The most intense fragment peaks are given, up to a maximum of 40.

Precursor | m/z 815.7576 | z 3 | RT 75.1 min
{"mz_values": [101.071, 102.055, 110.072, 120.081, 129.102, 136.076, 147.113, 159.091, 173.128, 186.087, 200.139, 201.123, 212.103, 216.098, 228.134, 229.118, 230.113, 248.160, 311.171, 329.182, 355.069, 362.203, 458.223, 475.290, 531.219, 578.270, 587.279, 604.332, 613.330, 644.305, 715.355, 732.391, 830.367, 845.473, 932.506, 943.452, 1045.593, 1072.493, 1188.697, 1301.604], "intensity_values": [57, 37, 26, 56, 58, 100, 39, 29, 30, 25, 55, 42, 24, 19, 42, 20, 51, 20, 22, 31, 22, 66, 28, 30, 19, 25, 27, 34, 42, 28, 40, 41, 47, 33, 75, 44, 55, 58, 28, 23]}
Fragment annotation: 101.071 Imm-Q, 102.055 Imm-E, 110.072 Imm-H, 129.102 y_1-H2O, 136.076 Imm-Y, 147.113 y_1, 173.128 internal LS-CO, 200.139 internal QV-CO, 201.123 internal LS, 212.103 internal TQ-H2O, 216.098 internal NT, 228.134 internal QV, 229.118 internal DL, 230.113 internal TQ, 248.160 y_2, 311.171 internal TQV-H2O, 329.182 internal TQV, 362.203 y_3, 458.223 internal ETQV, 475.290 y_4, 531.219 b_4, 578.270 b_10-H2O(2+), 587.279 b_10(2+), 604.332 y_5, 644.305 b_5, 732.391 y_6, 830.367 b_7, 845.473 y_7, 932.506 y_8, 943.452 b_8, 1045.593 y_9, 1072.493 b_9, 1301.604 b_11
First choice: YETHIADLETQVLSLQEINTK
Conf.: secure
PTMs: none; Formula: C107H173N27O38; Precursor mass error: +3.1 ppm; Explained intensity: 84%; Bond coverage: 16 of 20; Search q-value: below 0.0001; Stretches of unproven order: Y1-H4, A6-D7

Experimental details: The sample was prepared from Drosophila melanogaster. Peptides were generated by digestion with trypsin. The spectra come from Q Exactive, and fragmentation was by HCD.